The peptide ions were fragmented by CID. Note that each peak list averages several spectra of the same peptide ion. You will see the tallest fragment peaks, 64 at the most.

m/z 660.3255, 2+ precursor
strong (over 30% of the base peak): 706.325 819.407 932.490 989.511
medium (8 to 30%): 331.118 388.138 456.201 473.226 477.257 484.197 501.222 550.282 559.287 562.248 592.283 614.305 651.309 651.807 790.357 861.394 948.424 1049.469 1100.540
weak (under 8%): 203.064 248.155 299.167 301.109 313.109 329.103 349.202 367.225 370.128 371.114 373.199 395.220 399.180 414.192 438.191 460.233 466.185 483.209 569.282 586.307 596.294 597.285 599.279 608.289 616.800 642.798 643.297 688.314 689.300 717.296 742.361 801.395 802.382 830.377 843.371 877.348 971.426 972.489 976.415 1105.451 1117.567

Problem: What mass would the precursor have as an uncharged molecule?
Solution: The neutral mass is 1318.636 Da, from (m/z − 1.00728) × 2.

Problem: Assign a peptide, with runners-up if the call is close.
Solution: {"SDQGLINDQTTK": "confident"}

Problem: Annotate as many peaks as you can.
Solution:
* 203.064 = b2
* 248.155 = y2
* 299.167 = int QGL
* 301.109 = int DQG
* 313.109 = b3-H2O
* 331.118 = b3
* 349.202 = y3
* 370.128 = b4-H2O
* 371.114 = b4-NH3
* 388.138 = b4
* 414.192 = int DQGL
* 460.233 = y4-NH3
* 473.226 = a5
* 477.257 = y4
* 483.209 = b5-H2O
* 484.197 = b5-NH3
* 501.222 = b5
* 550.282 = y10-H2O²⁺
* 559.287 = y10²⁺
* 586.307 = a6
* 592.283 = y5
* 596.294 = b6-H2O
* 608.289 = y11-NH3²⁺
* 614.305 = b6
* 616.800 = y11²⁺
* 651.309 = precursor-H2O²⁺
* 651.807 = precursor-NH3²⁺
* 688.314 = y6-H2O
* 689.300 = y6-NH3
* 706.325 = y6
* 801.395 = y7-H2O
* 802.382 = y7-NH3
* 819.407 = y7
* 843.371 = b8
* 932.490 = y8
* 971.426 = b9
* 972.489 = y9-NH3
* 989.511 = y9
* 1100.540 = y10-NH3
* 1117.567 = y10

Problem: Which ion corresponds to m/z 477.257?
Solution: Ion y4 is the peak at m/z 477.257: the last 4 residues (QTTK), charge 1+.

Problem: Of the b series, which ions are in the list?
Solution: b2, b3, b4, b5, b6, b8 and b9.

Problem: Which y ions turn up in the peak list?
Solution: y2, y3, y4, y5, y6, y7, y8, y9, y10 and y11.